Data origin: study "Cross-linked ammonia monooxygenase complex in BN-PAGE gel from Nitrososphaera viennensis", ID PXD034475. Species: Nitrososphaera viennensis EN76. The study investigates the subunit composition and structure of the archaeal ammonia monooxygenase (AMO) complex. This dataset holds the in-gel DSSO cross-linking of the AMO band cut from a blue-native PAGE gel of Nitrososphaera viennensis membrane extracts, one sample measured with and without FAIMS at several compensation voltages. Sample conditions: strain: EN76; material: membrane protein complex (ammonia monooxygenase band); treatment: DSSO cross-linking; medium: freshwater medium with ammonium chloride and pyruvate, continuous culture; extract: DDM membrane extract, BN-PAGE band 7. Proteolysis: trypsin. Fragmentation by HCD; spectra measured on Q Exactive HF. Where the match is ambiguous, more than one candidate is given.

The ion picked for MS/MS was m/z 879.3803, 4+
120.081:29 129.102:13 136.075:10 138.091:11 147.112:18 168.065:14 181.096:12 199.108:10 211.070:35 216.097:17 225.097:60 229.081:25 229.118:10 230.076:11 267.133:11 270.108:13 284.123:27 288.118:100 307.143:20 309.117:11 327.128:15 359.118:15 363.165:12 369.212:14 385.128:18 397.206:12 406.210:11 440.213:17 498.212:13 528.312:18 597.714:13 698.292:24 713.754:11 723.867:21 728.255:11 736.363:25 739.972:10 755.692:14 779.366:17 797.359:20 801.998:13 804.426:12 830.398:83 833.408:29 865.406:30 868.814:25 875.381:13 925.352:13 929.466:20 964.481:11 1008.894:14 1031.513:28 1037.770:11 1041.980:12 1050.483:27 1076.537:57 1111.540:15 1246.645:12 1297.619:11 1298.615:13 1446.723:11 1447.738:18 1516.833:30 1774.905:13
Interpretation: SHC(cam)IAEVENDEMPADLPSLAADFVESKDVC(cam)K plus a calcium ion in place of two protons (+37.947 Da), site not determined
Est. probability: 0.90
Also possible: none
Protein: Albumin (ALB, P02768)
Precursor neutral mass: 3513.492 Da
Interpreted peaks: 147.112 y1; 307.143 y2; 406.210 y3; 736.363 y6; 865.406 y7; 964.481 y8; 1111.540 y9; 833.408 y15++; 1031.513 y19++; 225.097 b2; 385.128 b3; 498.212 b4; 698.292 b6; 797.359 b7; 868.814 b15++; 925.352 b16++; 129.102 y1-H2O; 284.123 int(PAD); 369.212 int(PSLA); 397.206 int(PADL); 120.081 F immonium